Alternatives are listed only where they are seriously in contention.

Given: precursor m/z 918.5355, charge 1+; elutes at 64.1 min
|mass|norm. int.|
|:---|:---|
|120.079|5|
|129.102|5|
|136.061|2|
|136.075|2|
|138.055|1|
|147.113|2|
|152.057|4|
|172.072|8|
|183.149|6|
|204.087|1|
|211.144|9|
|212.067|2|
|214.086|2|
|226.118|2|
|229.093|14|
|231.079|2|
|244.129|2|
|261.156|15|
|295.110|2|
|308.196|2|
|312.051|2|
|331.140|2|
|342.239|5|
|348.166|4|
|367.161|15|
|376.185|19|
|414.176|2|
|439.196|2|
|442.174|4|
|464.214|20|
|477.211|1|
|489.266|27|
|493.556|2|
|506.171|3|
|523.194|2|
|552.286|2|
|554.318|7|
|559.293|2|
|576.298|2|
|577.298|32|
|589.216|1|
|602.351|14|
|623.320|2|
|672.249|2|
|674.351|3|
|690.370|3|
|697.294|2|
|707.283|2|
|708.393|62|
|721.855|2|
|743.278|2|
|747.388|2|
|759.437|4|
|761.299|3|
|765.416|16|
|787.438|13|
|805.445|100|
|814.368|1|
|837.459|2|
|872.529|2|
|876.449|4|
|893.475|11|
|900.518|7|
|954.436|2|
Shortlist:
* LPPGPDPLL [almost certain, 99%]
Chemical formula: C44H71N9O12; Monoisotopic mass: 917.5222 Da; Mass error: +6.5 ppm; Matched intensity: 57%; Bond coverage: 7 of 8; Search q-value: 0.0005; Species: Homo sapiens; Order not shown by the fragments: P5-D6
Annotation: 183.149 is a2, 211.144 is b2, 308.196 is b3, 342.239 is y3, 367.161 is int PGPD, 464.214 is int PPGPD, 554.318 is y5, 559.293 is b6-18, 577.298 is b6, 674.351 is b7, 708.393 is y7, 759.437 is a8, 787.438 is b8, 805.445 is y8, 900.518 is prec-18

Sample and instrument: Derived from Homo sapiens. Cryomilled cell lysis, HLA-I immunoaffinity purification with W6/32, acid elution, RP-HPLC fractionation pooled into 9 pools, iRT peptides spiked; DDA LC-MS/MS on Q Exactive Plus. Recorded for this sample: strain: C1R.B*35:01; material: B-lymphoblastoid cells; genotype: transfected with HLA-B*35:01; treatment: uninfected; extract: HLA class I peptides immunopurified with W6/32 antibody; fraction: pool 4. Measurement was carried out with no protease digestion.